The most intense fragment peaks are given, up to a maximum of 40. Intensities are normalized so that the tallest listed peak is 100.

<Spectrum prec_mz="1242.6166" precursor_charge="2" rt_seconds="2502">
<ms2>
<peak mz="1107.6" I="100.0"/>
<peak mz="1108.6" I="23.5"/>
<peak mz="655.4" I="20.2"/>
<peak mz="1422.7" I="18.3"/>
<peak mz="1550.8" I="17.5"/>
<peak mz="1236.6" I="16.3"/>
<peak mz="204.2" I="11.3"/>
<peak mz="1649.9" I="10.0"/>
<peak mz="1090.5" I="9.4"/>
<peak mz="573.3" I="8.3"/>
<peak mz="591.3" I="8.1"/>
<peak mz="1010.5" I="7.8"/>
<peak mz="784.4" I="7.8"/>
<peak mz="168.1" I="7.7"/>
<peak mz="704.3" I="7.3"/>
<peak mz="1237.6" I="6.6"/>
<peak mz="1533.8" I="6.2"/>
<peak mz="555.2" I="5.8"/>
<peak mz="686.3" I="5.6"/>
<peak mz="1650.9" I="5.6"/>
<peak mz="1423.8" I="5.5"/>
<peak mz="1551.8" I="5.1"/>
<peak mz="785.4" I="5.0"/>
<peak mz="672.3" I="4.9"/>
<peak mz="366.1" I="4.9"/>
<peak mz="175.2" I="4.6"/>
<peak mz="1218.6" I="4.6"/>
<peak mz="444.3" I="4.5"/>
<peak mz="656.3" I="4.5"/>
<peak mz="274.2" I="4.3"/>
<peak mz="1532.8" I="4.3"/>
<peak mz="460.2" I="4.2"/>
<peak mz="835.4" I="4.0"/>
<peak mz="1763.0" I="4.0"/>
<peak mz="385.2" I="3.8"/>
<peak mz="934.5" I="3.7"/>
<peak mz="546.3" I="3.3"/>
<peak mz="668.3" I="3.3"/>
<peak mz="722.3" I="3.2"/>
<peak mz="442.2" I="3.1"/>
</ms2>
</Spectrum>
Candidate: MLSASTMLVQWEPPEEPNGLVR
Confidence in the match: almost certain, 99%
Mass error: -0.1 ppm; Bonds covered: 13 of 21; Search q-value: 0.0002; Source protein: Receptor-type tyrosine-protein phosphatase F (Ptprf, A2A8L5); Residues: 424-445; Observed mass: 2483.219 Da; Order not fixed by the main ion series: M1-T6, P14-E15, P17-N18, G19-L20
Peak assignments: {"y1+": 175.2, "y2+": 274.2, "b4-H2O+": 385.2, "y4+": 444.3, "b6-H2O+": 573.3, "b6+": 591.3, "y6+": 655.4, "y6+ 13C": 656.3, "b7-H2O+": 704.3, "b7+": 722.3, "y7+": 784.4, "y7+ 13C": 785.4, "b8+": 835.4, "b9+": 934.5, "y9+": 1010.5, "y10-NH3+": 1090.5, "y10+": 1107.6, "y10+ 13C": 1108.6, "y11-H2O+": 1218.6, "y11+": 1236.6, "y11+ 13C": 1237.6, "y12+": 1422.7, "y12+ 13C": 1423.8, "y13-H2O+": 1532.8, "y13-NH3+": 1533.8, "y13+": 1550.8, "y13+ 13C": 1551.8, "y14+": 1649.9, "y14+ 13C": 1650.9, "y15+": 1763.0}

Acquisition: Sample source (organism): Mus musculus. Cell surface proteins biotinylated with Sulfo-NHS-SS-biotin and enriched, then digested; about 1 µg loaded on Evotips and separated on an Evosep One (15 cm column, 44 min) coupled to an Orbitrap Fusion Lumos, positive mode, with ion trap CID MS2. Digested with trypsin. Precursors were fragmented using HCD; instrument: Orbitrap Fusion Lumos. Fragment tolerance: 0.5 m/z.